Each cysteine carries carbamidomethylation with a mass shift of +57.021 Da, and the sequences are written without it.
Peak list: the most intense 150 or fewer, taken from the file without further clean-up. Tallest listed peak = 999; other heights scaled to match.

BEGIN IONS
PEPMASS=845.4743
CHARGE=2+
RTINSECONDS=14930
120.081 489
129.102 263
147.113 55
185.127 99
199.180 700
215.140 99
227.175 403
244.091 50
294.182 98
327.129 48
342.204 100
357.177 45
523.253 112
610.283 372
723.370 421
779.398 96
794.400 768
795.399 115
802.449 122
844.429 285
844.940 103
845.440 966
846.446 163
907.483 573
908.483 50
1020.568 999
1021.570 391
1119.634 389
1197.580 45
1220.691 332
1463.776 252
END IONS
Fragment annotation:
120.081  imm. F
129.102  y(1)-18
147.113  y(1)
185.127  int. LA
199.180  a(2)
227.175  b(2)
244.091  int. DQ
294.182  y(2)
342.204  b(3)
357.177  int. LDQ
523.253  y(4)
610.283  y(5)
723.370  y(6)
794.400  y(7)
795.399  y(7) 13C
907.483  y(8)
908.483  y(8) 13C
1020.568  y(9)
1021.570  y(9) 13C
1119.634  y(10)
1220.691  y(11)
1463.776  y(13)
Sequences that fit:
  LLDQTVLLALSNDFK 99%
Error: -0.5 ppm | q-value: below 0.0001 | Source protein: Sporulation domain-containing protein (PP_0439, Q88QP9) | Position in protein: 124-138 | Observed mass: 1688.934 Da | Residues the ladder does not order: N12-D13

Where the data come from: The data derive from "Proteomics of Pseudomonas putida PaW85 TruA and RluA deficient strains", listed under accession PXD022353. Taxon: Pseudomonas putida KT2440. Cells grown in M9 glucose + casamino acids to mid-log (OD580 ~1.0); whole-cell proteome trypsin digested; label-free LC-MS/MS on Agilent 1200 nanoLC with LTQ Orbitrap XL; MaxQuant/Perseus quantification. The sample: strain: PaW85 (KT2440 isogenic); material: whole cells; genotype: wild type; medium: M9 glucose + casamino acids; time: mid-log phase. The proteins were cleaved with trypsin. The instrument used was LTQ Orbitrap XL.